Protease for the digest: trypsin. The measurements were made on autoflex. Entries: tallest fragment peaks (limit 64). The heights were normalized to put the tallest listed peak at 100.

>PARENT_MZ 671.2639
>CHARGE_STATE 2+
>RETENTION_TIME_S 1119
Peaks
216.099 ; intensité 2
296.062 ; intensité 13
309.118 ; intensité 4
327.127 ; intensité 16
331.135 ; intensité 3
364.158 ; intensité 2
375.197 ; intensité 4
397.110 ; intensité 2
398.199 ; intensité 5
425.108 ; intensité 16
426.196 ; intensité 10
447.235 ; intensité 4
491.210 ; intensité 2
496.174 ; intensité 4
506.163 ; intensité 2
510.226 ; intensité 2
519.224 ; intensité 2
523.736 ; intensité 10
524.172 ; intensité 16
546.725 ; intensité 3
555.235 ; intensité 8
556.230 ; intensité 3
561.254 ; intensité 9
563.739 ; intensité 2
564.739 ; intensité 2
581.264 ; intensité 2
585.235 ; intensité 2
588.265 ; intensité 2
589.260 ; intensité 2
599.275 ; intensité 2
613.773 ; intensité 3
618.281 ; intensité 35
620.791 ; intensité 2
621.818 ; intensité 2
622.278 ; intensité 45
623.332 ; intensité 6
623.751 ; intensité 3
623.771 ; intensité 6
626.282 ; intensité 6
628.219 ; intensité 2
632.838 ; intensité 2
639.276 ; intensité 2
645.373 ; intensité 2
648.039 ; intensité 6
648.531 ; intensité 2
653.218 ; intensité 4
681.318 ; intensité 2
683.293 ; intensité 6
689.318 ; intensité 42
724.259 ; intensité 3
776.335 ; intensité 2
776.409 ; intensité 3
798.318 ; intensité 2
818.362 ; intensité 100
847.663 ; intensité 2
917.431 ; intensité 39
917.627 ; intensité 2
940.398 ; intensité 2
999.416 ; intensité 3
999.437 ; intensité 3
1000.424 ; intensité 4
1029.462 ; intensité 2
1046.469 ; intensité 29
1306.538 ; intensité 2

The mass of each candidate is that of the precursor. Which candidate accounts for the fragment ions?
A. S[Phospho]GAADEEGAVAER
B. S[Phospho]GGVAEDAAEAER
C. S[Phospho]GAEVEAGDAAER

It's C: S[Phospho]GAEVEAGDAAER. The b and y ions that match come to 4 for A, 1 for B and 13 for C.

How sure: confident, 99%
Peak annotations:
y(3)	375.197
y(5)	561.254
y(6)	618.281
y(7)	689.318
y(8)	818.362
y(9)	917.431
y(10)	1046.469
y(10)²⁺	523.736
b(3)	296.062
b(4)	425.108
b(5)	524.172
b(6)	653.218
b(7)	724.259
y(10)-NH3	1029.462
b(4)-H3PO4	327.127
b(5)-H3PO4	426.196
b(5)-H2O	506.163
b(6)-H3PO4	555.235
b(7)-H3PO4	626.282
b(8)-H3PO4	683.293
b(9)-H3PO4	798.318
b(11)-H3PO4	940.398
a(4)	397.110
a(5)	496.174
parent-H3PO4²⁺	622.278